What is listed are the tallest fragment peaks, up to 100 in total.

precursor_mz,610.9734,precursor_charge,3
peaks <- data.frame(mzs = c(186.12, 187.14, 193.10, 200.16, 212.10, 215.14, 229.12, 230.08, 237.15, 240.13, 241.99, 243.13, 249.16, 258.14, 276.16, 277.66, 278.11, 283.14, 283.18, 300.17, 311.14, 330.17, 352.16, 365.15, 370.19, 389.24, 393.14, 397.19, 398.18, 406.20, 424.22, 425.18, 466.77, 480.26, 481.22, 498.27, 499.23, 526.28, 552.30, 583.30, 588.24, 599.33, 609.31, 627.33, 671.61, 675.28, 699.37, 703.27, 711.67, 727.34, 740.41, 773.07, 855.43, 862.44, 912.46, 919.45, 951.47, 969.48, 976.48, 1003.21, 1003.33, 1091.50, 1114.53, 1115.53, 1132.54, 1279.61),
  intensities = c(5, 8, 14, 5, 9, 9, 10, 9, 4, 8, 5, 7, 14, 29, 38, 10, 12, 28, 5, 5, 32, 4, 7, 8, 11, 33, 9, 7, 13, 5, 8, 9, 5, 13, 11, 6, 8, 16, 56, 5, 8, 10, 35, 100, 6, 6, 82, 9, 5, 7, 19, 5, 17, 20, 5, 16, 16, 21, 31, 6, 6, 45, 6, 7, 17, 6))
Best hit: KPGGWTLDGGYFYIEK (secure)
PTMs: none
Formula: C88H123N19O24
Calculated monoisotopic mass: 1829.8988 Da
Matched intensity: 80%
Bond coverage: 11 of 15
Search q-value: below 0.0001
From protein: Porin domain-containing protein (CT0893, Q8KE01)
Protein's organism: Chlorobaculum tepidum
Fragment matches: 276.16 -> y2 | 389.24 -> y3 | 552.30 -> y4 | 699.37 -> y5 | 862.44 -> y6 | 919.45 -> y7 | 976.48 -> y8 | 1091.50 -> y9 | 283.18 -> b3 | 526.28 -> b5 | 627.33 -> b6 | 740.41 -> b7 | 855.43 -> b8 | 912.46 -> b9 | 969.48 -> b10 | 1132.54 -> b11 | 1279.61 -> b12 | 258.14 -> y2-H2O | 609.31 -> b6-H2O | 951.47 -> b10-H2O | 1114.53 -> b11-H2O | 599.33 -> a6 | 187.14 -> int(TL-CO) | 212.10 -> int(PGG) | 215.14 -> int(TL) | 229.12 -> int(LD) | 230.08 -> int(DGG) | 243.13 -> int(IE) | 278.11 -> int(GGY) | 283.14 -> int(YF-CO) | 311.14 -> int(YF) | 330.17 -> int(TLD) | 393.14 -> int(DGGY) | 398.18 -> int(PGGW) | 406.20 -> int(YIE) | 424.22 -> int(FYI) | 425.18 -> int(GGYF) | 499.23 -> int(PGGWT) | 1115.53 -> b11-H2O M+1

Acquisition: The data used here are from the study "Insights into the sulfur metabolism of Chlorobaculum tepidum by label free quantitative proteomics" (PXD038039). The sample is from Chlorobaculum tepidum TLS. Recorded for this sample: material: whole cell lysate; time: 20 hours post incubation. Enzyme used for proteolysis: trypsin. Fragmentation used: HCD.